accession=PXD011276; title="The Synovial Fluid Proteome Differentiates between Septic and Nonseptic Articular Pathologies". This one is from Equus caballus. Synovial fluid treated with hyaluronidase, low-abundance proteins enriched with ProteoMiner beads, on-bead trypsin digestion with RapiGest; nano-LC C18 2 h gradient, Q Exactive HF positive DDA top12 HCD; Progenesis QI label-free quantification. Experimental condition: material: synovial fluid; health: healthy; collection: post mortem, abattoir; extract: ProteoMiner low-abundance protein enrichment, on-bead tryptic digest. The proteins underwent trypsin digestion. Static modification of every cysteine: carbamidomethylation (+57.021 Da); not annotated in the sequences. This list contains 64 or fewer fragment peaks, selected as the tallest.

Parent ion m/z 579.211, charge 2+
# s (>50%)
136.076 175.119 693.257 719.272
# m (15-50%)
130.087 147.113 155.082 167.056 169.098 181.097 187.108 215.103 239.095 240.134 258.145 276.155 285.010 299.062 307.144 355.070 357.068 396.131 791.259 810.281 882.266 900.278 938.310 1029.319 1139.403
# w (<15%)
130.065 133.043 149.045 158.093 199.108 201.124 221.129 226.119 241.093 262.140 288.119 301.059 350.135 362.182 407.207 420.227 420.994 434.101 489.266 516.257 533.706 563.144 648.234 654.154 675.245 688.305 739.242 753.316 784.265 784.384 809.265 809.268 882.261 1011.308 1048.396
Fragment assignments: no assignments
ID: unidentified